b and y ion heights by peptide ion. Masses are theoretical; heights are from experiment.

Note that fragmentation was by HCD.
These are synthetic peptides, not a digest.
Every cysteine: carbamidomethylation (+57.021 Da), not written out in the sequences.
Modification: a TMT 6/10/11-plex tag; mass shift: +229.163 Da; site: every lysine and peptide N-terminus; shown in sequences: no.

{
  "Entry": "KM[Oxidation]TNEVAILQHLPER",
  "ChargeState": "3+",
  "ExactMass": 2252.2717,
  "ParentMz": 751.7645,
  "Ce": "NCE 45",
  "peaks": [[175.119,100,"y(1)"],[294.218,14,"b(1)++"],[304.162,5,"y(2)"],[326.182,5,"y(5)++"],[401.214,88,"y(3)"],[475.281,7,"b(4)++"],[514.298,46,"y(4)"],[539.802,37,"b(5)++"],[587.428,21,"b(1)"],[589.336,25,"b(6)++"],[624.855,46,"b(7)++"],[651.357,42,"y(5)"],[681.397,9,"b(8)++"],[779.416,26,"y(6)"],[892.500,44,"y(7)"],[1005.584,21,"y(8)"],[1076.621,37,"y(9)"],[1078.597,5,"b(5)"],[1175.690,21,"y(10)"],[1177.665,4,"b(6)"],[1304.732,5,"y(11)"],[1418.775,16,"y(12)"],[1519.823,5,"y(13)"]]
}

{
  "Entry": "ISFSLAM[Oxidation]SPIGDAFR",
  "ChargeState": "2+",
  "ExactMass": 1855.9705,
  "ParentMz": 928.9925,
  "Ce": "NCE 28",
  "peaks": [[175.119,21,"y(1)"],[322.187,3,"y(2)"],[343.254,67,"b(1)"],[393.224,100,"y(3)"],[430.286,23,"b(2)"],[508.251,2,"y(4)"],[565.273,8,"y(5)"],[577.355,19,"b(3)"],[664.387,19,"b(4)"],[775.410,21,"y(7)"],[777.471,21,"b(5)"],[848.508,21,"b(6)"],[862.442,18,"y(8)"],[995.543,10,"b(7)"],[1009.477,6,"y(9)"],[1080.514,8,"y(10)"],[1082.575,8,"b(8)"],[1193.598,4,"y(11)"],[1280.630,6,"y(12)"],[1292.712,4,"b(10)"],[1427.699,4,"y(13)"],[1464.761,9,"b(12)"],[1514.731,7,"y(14)"]]
}

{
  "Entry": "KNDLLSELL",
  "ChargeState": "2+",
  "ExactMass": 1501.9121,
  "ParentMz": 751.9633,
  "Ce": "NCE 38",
  "peaks": [[132.102,4,"y(1)"],[245.186,10,"y(2)"],[465.295,41,"b(4)++"],[521.837,50,"b(5)++"],[565.353,49,"b(6)++"],[587.428,4,"b(1)"],[629.874,100,"b(7)++"],[686.416,20,"b(8)++"],[687.429,5,"y(6)"],[816.498,10,"b(3)"],[929.582,6,"b(4)"],[1042.666,5,"b(5)"],[1129.698,2,"b(6)"],[1258.741,4,"b(7)"]]
}

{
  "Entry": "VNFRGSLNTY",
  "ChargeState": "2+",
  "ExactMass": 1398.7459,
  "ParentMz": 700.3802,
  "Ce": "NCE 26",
  "peaks": [[182.081,15,"y(1)"],[283.129,33,"y(2)"],[329.239,44,"b(1)"],[397.172,8,"y(3)"],[443.282,13,"b(2)"],[445.756,6,"b(6)++"],[502.298,12,"b(7)++"],[559.319,59,"b(8)++"],[590.350,11,"b(3)"],[609.843,100,"b(9)++"],[746.451,17,"b(4)"],[810.410,7,"y(7)"],[957.479,14,"y(8)"],[1003.589,14,"b(7)"],[1071.522,58,"y(9)"],[1117.632,18,"b(8)"]]
}

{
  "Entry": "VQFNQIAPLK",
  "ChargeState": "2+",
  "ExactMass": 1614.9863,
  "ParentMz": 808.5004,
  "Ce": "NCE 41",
  "peaks": [[329.239,85,"b(1)"],[376.276,77,"y(1)"],[457.297,81,"b(2)"],[489.360,14,"y(2)"],[586.413,100,"y(3)"],[604.366,25,"b(3)"],[657.450,45,"y(4)"],[718.409,45,"b(4)"],[770.534,7,"y(5)"],[846.467,61,"b(5)"],[898.592,2,"y(6)"],[959.551,19,"b(6)"],[1012.635,2,"y(7)"],[1030.588,11,"b(7)"],[1159.704,1,"y(8)"]]
}

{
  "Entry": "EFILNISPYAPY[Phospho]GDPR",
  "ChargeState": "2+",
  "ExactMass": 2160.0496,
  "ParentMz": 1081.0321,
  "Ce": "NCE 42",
  "peaks": [[175.119,26,"y(1)"],[272.172,100,"y(2)"],[359.213,22,"b(1)"],[506.281,26,"b(2)"],[619.365,16,"b(3)"],[732.449,9,"b(4)"],[846.492,11,"b(5)"],[959.576,2,"b(6)"],[1046.608,1,"b(7)"]]
}

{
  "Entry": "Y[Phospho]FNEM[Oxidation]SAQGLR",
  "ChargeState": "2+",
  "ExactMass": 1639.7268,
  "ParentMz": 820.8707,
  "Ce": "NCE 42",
  "peaks": [[175.119,100,"y(1)"],[288.203,12,"y(2)"],[345.224,26,"y(3)"],[473.200,66,"b(1)"],[473.283,15,"y(4)"],[544.320,46,"y(5)"],[620.268,20,"b(2)"],[631.352,30,"y(6)"],[734.311,43,"b(3)"],[863.354,33,"b(4)"]]
}

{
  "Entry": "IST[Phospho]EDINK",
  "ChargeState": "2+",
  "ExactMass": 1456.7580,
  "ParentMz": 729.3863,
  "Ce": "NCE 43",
  "peaks": [[343.254,100,"b(1)"],[376.276,81,"y(1)"],[430.286,31,"b(2)"],[490.319,54,"y(2)"],[603.403,58,"y(3)"],[718.430,18,"y(4)"],[847.472,12,"y(5)"]]
}

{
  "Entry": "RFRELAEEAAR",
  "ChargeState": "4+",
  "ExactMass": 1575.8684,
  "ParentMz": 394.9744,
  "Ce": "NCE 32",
  "peaks": [[159.100,3,"y(3)++"],[175.119,61,"y(1)"],[193.639,5,"b(1)++"],[230.485,5,"b(3)+++"],[246.156,51,"y(2)"],[273.499,49,"b(4)+++"],[311.194,19,"b(5)+++"],[317.193,100,"y(3)"],[334.873,14,"b(6)+++"],[345.224,12,"b(3)++"],[377.887,51,"b(7)+++"],[386.271,2,"b(1)"],[409.745,19,"b(4)++"],[420.901,37,"b(8)+++"],[444.580,12,"b(9)+++"],[446.236,80,"y(4)"],[466.287,24,"b(5)++"],[468.260,5,"b(10)+++"],[501.806,24,"b(6)++"],[566.327,51,"b(7)++"],[575.278,39,"y(5)"],[596.309,7,"y(10)++"],[630.849,47,"b(8)++"],[646.315,15,"y(6)"],[666.367,10,"b(9)++"],[759.400,8,"y(7)"]]
}